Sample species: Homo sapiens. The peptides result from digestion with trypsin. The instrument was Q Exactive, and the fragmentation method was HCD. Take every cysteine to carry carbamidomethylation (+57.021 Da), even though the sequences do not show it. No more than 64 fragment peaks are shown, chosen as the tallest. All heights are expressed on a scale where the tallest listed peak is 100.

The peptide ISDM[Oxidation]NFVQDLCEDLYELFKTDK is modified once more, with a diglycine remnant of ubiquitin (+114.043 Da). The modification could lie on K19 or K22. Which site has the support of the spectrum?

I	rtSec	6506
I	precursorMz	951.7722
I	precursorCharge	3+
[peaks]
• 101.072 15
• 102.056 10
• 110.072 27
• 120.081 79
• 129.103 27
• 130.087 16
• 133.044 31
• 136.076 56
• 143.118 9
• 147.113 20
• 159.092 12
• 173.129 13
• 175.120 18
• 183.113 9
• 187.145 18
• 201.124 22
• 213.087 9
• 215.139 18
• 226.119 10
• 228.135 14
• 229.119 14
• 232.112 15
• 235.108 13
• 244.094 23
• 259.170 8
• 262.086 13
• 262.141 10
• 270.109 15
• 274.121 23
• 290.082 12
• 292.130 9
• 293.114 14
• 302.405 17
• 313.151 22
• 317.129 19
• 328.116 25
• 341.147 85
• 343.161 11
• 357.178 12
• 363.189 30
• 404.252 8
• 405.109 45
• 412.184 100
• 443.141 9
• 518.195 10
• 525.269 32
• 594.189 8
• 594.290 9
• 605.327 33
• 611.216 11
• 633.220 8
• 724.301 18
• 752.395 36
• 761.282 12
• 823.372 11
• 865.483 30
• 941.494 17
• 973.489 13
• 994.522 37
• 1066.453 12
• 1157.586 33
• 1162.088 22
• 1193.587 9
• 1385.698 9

It sits on K19: ISDM[Oxidation]NFVQDLCEDLYELFK[GG]TDK. The evidence from y1 at 147.113, y2 at 262.141 and y3 at 363.189 fits K19 and not K22.

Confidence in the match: 0.99
Annotated peaks: 101.072 (imm Q), 102.056 (imm E), 120.081 (imm F), 129.103 (y1-H2O), 130.087 (y1-NH3), 133.044 (imm C(cam)), 136.076 (imm Y), 147.113 (y1), 173.129 (a2), 183.113 (b2-H2O), 201.124 (b2), 262.141 (y2), 343.161 (internal VQD), 357.178 (internal QDL), 363.189 (y3), 405.109 (internal CED), 518.195 (internal DLCE), 605.327 (y4), 724.301 (b6), 752.395 (y5), 823.372 (b7), 865.483 (y6), 994.522 (y7), 1066.453 (b9), 1157.586 (y8), 1385.698 (y10)